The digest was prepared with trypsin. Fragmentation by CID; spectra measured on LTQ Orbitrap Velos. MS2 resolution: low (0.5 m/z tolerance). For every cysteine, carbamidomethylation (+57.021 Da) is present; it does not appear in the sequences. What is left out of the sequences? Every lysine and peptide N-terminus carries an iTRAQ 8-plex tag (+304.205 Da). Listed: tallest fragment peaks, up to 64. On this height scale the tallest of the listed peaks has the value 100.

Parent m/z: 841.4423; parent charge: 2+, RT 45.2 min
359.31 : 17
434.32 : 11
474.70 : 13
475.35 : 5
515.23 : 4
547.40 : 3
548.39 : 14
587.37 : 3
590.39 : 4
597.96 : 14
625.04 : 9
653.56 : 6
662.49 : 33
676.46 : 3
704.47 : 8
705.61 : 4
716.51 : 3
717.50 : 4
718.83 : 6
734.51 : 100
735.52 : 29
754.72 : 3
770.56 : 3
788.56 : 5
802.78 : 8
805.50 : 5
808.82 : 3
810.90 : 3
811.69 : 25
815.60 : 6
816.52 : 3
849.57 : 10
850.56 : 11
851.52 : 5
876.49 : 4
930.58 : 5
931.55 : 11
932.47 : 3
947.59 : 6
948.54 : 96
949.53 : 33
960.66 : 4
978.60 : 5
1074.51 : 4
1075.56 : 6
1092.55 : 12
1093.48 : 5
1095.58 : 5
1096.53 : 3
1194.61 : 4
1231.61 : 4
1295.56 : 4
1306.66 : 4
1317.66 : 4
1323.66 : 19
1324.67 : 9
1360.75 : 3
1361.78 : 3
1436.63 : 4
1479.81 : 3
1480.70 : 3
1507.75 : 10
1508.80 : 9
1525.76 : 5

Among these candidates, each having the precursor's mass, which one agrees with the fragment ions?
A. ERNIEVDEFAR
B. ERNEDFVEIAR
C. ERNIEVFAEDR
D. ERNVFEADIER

Choose B, ERNEDFVEIAR.

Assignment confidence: secure, 99%
Ion assignments: 734.51 [y6]; 948.54 [b5]; 662.49 [b8^2]; 949.53 [b5 isotope]; 735.52 [y6 isotope]; 1323.66 [b8]; 359.31 [y3]; 597.96 [b7^2]; 548.39 [b6^2]; 474.70 [b5^2]; 1092.55 [y9]; 434.32 [b1]; 931.55 [b5-17]; 849.57 [y7]; 1507.75 [b10]; 1324.67 [b8 isotope]; 625.04 [y10^2]; 1508.80 [b10 isotope]; 704.47 [b3]; 1075.56 [y9-17]; 815.60 [b4-18]; 805.50 [a4]; 1095.58 [b6]; 978.60 [y8]; 930.58 [b5-18]; 1093.48 [y9 isotope]; 1074.51 [y9-18]; 717.50 [y6-17]; 960.66 [y8-18]; 590.39 [b2]; 705.61 [b3 isotope]; 1194.61 [b7]; 1306.66 [b8-17]; 1231.61 [y10-17]; 932.47 [b5-17 isotope]; 1096.53 [b6 isotope]; 676.46 [a3]; 587.37 [y5]; 1479.81 [a10]; 716.51 [y6-18]